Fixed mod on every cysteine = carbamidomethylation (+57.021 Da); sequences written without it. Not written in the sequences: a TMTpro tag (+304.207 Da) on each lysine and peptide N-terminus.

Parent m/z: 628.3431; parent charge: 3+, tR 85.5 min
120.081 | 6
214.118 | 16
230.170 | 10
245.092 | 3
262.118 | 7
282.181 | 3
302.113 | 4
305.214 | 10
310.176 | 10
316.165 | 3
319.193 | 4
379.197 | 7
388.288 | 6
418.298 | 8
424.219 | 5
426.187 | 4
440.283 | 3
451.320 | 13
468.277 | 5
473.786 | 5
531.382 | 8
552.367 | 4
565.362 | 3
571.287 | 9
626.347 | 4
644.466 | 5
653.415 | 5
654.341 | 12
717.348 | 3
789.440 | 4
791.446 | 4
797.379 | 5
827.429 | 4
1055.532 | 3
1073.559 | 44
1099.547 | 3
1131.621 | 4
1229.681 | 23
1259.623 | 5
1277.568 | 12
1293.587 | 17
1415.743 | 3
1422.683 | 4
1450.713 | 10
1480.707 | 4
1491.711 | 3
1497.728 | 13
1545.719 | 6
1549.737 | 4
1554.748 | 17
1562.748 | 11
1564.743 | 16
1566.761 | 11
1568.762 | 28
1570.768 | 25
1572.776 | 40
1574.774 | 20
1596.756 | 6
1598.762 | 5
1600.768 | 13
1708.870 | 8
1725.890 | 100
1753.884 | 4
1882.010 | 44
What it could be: unidentified

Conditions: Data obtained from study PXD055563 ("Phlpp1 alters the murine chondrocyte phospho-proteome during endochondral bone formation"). The sample material stems from Mus musculus. The sample: material: chondrocytes; extract: total protein (unenriched); fraction: 04. Proteins were cut into peptides with trypsin. MS instrument: Orbitrap Fusion Lumos.